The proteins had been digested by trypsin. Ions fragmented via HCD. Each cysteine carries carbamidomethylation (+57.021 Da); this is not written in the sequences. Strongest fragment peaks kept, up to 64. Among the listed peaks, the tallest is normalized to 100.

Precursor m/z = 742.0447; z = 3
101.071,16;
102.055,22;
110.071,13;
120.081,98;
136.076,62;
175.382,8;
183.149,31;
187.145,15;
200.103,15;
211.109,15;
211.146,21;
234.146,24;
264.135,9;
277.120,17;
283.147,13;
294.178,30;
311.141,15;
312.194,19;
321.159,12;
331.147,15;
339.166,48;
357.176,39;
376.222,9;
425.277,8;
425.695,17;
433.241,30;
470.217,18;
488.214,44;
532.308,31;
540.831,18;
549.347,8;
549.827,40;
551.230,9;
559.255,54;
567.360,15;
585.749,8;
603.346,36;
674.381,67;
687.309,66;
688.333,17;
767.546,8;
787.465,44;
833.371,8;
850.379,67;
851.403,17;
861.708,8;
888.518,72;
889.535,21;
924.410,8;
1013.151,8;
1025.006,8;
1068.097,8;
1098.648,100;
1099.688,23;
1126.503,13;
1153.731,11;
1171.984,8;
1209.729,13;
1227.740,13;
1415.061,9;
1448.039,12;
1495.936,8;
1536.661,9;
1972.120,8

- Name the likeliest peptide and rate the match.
  (+42.01)-VSQMAQYFEPLTLAAVGAASK
Assignment confidence: very high

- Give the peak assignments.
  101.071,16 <imm. Q>;
102.055,22 <imm. E>;
110.071,13 <?>;
120.081,98 <imm. F>;
136.076,62 <imm. Y>;
175.382,8 <?>;
183.149,31 <int PL-CO>;
187.145,15 <?>;
200.103,15 <int AQ>;
211.109,15 <b2-H2O>;
211.146,21 <int PL>;
234.146,24 <y2>;
264.135,9 <?>;
277.120,17 <int FE>;
283.147,13 <?>;
294.178,30 <?>;
311.141,15 <int YF>;
312.194,19 <int PLT>;
321.159,12 <?>;
331.147,15 <?>;
339.166,48 <b3-H2O>;
357.176,39 <b3>;
376.222,9 <y4>;
425.277,8 <int PLTL>;
425.695,17 <?>;
433.241,30 <y5>;
470.217,18 <?>;
488.214,44 <b4>;
532.308,31 <y6>;
540.831,18 <y12-H2O++>;
549.347,8 <?>;
549.827,40 <y12++>;
551.230,9 <?>;
559.255,54 <b5>;
567.360,15 <?>;
585.749,8 <?>;
603.346,36 <y7>;
674.381,67 <y8>;
687.309,66 <b6>;
688.333,17 <?>;
767.546,8 <?>;
787.465,44 <y9>;
833.371,8 <?>;
850.379,67 <b7>;
851.403,17 <?>;
861.708,8 <?>;
888.518,72 <y10>;
889.535,21 <?>;
924.410,8 <?>;
1013.151,8 <?>;
1025.006,8 <?>;
1068.097,8 <?>;
1098.648,100 <y12>;
1099.688,23 <?>;
1126.503,13 <b9>;
1153.731,11 <?>;
1171.984,8 <?>;
1209.729,13 <?>;
1227.740,13 <?>;
1415.061,9 <?>;
1448.039,12 <?>;
1495.936,8 <?>;
1536.661,9 <?>;
1972.120,8 <?>